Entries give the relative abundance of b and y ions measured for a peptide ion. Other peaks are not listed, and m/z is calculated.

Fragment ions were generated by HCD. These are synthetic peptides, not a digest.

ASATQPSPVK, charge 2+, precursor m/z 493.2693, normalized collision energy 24
```text
MZ=147.113|INT=175 <y1>
MZ=159.076|INT=73 <b2>
MZ=331.161|INT=85 <b4>
MZ=343.234|INT=97 <y3>
MZ=378.716|INT=103 <y7²⁺>
MZ=414.235|INT=133 <y8²⁺>
MZ=459.220|INT=184 <b5>
MZ=527.319|INT=999 <y5>
MZ=655.377|INT=136 <y6>
MZ=756.425|INT=203 <y7>
MZ=827.462|INT=194 <y8>
```

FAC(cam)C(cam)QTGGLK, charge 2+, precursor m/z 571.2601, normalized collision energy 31
```text
MZ=147.113|INT=182 <y1>
MZ=219.113|INT=272 <b2>
MZ=260.197|INT=20 <y2>
MZ=317.218|INT=51 <y3>
MZ=374.240|INT=171 <y4>
MZ=379.143|INT=122 <b3>
MZ=462.207|INT=645 <y8²⁺>
MZ=475.287|INT=203 <y5>
MZ=497.726|INT=92 <y9²⁺>
MZ=603.346|INT=211 <y6>
MZ=763.377|INT=675 <y7>
MZ=923.407|INT=999 <y8>
MZ=994.444|INT=365 <y9>
```

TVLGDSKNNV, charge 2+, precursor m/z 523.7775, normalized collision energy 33
```text
MZ=118.086|INT=28 <y1>
MZ=201.123|INT=999 <b2>
MZ=232.129|INT=18 <y2>
MZ=314.207|INT=43 <b3>
MZ=346.172|INT=38 <y3>
MZ=371.229|INT=8 <b4>
MZ=423.719|INT=27 <y8²⁺>
MZ=465.238|INT=12 <b9²⁺>
MZ=474.267|INT=92 <y4>
MZ=561.299|INT=235 <y5>
MZ=676.326|INT=126 <y6>
MZ=733.348|INT=533 <y7>
MZ=815.426|INT=19 <b8>
MZ=846.432|INT=769 <y8>
MZ=929.469|INT=21 <b9>
MZ=945.500|INT=11 <y9>
```